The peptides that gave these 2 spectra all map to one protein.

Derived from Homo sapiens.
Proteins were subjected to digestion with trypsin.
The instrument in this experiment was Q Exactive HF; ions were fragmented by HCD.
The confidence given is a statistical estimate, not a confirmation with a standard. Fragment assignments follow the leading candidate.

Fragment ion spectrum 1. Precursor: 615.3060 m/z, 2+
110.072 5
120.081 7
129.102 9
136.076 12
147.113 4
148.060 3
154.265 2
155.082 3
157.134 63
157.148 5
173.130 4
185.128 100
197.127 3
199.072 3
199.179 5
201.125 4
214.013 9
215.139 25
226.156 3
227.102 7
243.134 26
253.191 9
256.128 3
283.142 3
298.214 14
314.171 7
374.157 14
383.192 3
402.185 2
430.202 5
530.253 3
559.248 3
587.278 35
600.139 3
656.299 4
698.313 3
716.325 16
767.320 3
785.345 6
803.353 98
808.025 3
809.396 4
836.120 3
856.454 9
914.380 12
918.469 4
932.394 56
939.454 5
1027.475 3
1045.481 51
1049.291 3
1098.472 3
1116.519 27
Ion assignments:
m/z 148.06: y1
m/z 157.13: a2
m/z 185.13: b2
m/z 215.14: int LE-CO
m/z 227.10: int PE
m/z 243.13: int LE
m/z 298.21: b3
m/z 314.17: int ALE
m/z 374.16: y3
m/z 402.19: y7++
m/z 430.20: int SEGR
m/z 530.25: y4
m/z 587.28: y5
m/z 698.31: y6-H2O
m/z 716.33: y6
m/z 785.35: y7-H2O
m/z 803.35: y7
m/z 856.45: b8
m/z 914.38: y8-H2O
m/z 932.39: y8
m/z 1027.48: y9-H2O
m/z 1045.48: y9
m/z 1116.52: y10
Possible identities:
  IALESEGRPEE, probability 99%

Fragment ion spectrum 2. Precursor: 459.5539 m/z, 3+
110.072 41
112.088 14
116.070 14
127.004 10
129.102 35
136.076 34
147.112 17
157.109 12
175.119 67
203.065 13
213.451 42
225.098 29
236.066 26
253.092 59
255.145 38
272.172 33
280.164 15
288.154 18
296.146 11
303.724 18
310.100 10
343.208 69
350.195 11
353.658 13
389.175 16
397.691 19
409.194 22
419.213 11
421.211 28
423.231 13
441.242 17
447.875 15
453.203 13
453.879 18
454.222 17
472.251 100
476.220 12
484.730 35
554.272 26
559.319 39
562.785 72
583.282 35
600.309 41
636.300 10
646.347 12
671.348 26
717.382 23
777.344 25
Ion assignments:
m/z 110.07: immonium H
m/z 112.09: immonium R-NH3
m/z 157.11: y1-H2O
m/z 175.12: y1
m/z 225.10: a2
m/z 253.09: b2
m/z 255.15: y2-NH3
m/z 272.17: y2
m/z 343.21: y3
m/z 353.66: b6++
m/z 389.18: b7++
m/z 409.19: b3
m/z 421.21: y11+++
m/z 453.20: b8++
m/z 453.88: parent-NH3+++
m/z 454.22: int RPPC
m/z 472.25: y4
m/z 476.22: y9-NH3++
m/z 484.73: y9++
m/z 554.27: y10-NH3++
m/z 562.79: y10++
m/z 583.28: y5-NH3
m/z 600.31: y5
m/z 671.35: y6
m/z 777.34: b7
Possible identities:
  DHRPPCAQEAPR, probability 99%

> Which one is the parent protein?
Sequestosome-1 (SQSTM1, Q13501).

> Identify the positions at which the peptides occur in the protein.
DHRPPCAQEAPR (108-119), IALESEGRPEE (314-324).

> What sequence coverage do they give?
23 of 440 residues (5%).